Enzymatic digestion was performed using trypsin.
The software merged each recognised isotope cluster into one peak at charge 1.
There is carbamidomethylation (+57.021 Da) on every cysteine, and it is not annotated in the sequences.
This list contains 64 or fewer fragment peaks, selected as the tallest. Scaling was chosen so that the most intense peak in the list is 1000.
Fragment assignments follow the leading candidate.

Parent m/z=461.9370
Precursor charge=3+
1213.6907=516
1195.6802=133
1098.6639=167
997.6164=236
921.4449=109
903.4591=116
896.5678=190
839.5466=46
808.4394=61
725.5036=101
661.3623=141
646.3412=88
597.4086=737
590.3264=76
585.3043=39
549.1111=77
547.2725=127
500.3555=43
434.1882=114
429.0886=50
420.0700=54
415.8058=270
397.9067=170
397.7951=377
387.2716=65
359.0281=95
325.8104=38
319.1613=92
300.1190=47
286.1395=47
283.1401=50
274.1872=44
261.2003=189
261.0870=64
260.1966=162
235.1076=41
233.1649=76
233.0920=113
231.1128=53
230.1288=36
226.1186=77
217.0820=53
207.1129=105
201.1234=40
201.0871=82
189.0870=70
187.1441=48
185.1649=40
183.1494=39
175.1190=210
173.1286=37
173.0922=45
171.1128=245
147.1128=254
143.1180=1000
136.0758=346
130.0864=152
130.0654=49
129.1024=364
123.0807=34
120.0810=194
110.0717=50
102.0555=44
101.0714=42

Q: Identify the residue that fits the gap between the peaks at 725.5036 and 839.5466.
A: The distance between the peaks is 114.0430, which fits the residue mass of asparagine (N), 114.0429.

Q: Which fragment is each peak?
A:
| m/z | ion |
|---|---|
| 175.1190 | y1 |
| 274.1872 | y2 |
| 387.2716 | y3 |
| 500.3555 | y4 |
| 597.4086 | y5 |
| 725.5036 | y6 |
| 839.5466 | y7 |
| 896.5678 | y8 |
| 997.6164 | y9 |
| 1098.6639 | y10 |
| 1213.6907 | y11 |
| 171.1128 | b2 |
| 286.1395 | b3 |
| 1195.6802 | y11-H2O |
| 143.1180 | a2 |
| 189.0870 | internal DT-CO |
| 217.0820 | internal DT |

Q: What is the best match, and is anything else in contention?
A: GLDTTGNKPILVR, 0.99